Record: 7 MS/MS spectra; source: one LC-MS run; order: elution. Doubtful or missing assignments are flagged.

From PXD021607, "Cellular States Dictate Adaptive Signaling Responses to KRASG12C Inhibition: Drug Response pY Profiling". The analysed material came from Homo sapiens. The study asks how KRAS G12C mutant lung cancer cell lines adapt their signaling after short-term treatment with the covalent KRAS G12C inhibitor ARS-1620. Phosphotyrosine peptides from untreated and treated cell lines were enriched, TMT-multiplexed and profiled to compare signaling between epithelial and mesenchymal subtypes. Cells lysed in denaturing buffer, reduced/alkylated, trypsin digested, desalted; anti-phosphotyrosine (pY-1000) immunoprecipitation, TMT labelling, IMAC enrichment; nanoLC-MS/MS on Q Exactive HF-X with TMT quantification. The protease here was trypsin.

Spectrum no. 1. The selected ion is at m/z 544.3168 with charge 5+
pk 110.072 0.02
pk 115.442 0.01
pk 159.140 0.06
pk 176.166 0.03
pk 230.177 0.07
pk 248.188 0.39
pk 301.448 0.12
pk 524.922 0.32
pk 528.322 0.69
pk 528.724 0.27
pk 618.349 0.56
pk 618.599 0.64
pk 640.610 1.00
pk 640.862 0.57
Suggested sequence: not identified

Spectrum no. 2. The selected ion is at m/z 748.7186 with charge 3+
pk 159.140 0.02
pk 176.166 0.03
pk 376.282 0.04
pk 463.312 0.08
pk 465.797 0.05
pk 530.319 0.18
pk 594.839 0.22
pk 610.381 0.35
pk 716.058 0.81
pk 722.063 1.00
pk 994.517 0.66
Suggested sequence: (tmt)-TQNK(tmt)EESY(ph)DFSK(tmt) with an M+1 precursor [highly likely] / (tmt)-TQNK(tmt)EES(ph)YDFSK(tmt) with an M+1 precursor [less likely]
Intensity explained: 27%
Marked peaks for the leading candidate:
376.282,y1
463.312,y2
610.381,y3
465.797,b4²⁺
530.319,b5²⁺
594.839,b6²⁺

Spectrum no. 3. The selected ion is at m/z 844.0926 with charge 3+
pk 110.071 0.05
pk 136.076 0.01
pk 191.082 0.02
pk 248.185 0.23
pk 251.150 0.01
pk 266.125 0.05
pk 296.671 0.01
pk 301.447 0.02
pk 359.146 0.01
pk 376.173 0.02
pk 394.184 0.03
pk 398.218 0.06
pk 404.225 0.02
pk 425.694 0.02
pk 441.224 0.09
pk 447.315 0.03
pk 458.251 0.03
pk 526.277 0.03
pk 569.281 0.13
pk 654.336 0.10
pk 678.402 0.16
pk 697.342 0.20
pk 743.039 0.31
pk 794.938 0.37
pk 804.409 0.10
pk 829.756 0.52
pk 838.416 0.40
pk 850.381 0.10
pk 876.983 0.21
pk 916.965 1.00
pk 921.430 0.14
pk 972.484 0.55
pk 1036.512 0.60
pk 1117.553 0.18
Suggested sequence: (tmt)-QPM(ox)VPESLADYITAAYVEMR with an M+1 precursor [about even]
Marked peaks:
697.342,y5
376.173,y6-NH3²⁺
1036.512,y9-NH3
136.076,imm(Y)

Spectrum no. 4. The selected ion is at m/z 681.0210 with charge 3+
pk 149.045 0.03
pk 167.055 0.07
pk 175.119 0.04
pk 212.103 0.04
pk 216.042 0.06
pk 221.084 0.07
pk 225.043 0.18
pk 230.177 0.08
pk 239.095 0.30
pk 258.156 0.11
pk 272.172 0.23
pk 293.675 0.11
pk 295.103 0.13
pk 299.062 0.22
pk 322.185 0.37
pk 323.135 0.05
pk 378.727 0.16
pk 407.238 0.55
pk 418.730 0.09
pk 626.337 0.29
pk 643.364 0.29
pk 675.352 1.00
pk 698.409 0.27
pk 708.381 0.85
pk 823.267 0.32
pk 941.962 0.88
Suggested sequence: (tmt)-PGGLGSSSLY(ph)GLGASRPR [about even] / (tmt)-PGGLGSSS(ph)LYGLGASRPR [less likely] / (tmt)-PGGLGSS(ph)SLYGLGASRPR [less likely]
Marked peaks for the leading candidate:
175.119,y1
272.172,y2
258.156,y4²⁺
293.675,y5²⁺
643.364,y6
322.185,y6²⁺
378.727,y7²⁺
407.238,y8²⁺
698.409,b6
626.337,y6-NH3
216.042,imm(Y(ph))

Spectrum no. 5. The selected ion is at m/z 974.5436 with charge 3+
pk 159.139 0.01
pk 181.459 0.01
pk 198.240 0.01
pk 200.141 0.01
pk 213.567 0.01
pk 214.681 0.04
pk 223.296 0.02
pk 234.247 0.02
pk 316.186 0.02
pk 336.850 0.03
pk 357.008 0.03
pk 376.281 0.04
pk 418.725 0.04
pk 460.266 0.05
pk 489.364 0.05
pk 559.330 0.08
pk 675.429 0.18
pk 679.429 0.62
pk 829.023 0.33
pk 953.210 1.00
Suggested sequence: (tmt)-M(ox)K(tmt)GDY(ph)DVTVPK(tmt)VEGEIK(tmt) with an M+1 precursor [more likely than not]
Marked peaks:
376.281,y1
489.364,y2
675.429,y4
679.429,y8²⁺
829.023,y11²⁺

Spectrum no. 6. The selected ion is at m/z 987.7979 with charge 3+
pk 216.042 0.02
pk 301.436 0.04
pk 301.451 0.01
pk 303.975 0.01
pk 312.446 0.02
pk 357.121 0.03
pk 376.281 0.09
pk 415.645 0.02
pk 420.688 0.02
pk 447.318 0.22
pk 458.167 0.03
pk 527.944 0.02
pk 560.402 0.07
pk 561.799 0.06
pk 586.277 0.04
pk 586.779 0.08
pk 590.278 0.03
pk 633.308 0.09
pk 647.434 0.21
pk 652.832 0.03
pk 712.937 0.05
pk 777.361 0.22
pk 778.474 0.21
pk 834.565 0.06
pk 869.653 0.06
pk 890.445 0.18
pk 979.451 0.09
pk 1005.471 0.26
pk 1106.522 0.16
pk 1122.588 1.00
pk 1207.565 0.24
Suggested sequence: (tmt)-GGSSDSGIDTTLYTSS(ph)PSC(cam)MSLAK(tmt) with an M+1 precursor [about even] / (tmt)-GGSSDSGIDTTLY(ph)TSSPSC(cam)MSLAK(tmt) with an M+1 precursor [less likely] / (tmt)-GGSSDSGIDTTLYT(ph)SSPSC(cam)MSLAK(tmt) with an M+1 precursor [less likely] / (tmt)-GGSSDSGIDTTLYTS(ph)SPSC(cam)MSLAK(tmt) with an M+1 precursor [less likely]
Marked peaks for the leading candidate:
376.281,y1
447.318,y2
560.402,y3
647.434,y4
778.474,y5
1122.588,y8
561.799,y8²⁺
633.308,b5
777.361,b7
890.445,b8
1005.471,b9
1106.522,b10
1207.565,b11

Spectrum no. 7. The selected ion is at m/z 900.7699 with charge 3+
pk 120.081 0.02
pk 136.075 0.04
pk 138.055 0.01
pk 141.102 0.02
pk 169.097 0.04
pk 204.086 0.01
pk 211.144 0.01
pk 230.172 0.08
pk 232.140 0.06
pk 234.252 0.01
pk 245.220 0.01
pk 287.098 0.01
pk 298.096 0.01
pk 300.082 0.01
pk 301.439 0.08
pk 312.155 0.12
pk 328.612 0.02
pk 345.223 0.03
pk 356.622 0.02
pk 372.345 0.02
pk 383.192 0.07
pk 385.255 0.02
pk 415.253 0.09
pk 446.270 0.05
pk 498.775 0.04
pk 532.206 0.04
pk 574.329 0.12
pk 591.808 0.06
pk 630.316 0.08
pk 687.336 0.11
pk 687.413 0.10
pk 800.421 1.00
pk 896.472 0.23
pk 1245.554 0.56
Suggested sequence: (tmt)-MGPDGLPVDASSVSNNY(ph)IQTLGR [highly likely]
Intensity explained: 73%
Cleavage: one end was not made by the enzyme
Marked peaks:
232.140,y2
345.223,y3
446.270,y4
574.329,y5
687.413,y6
1245.554,y10
630.316,b4
687.336,b5
800.421,b6
211.144,internal-LP
312.155,internal-PVD
383.192,internal-PDGL
136.075,imm(Y)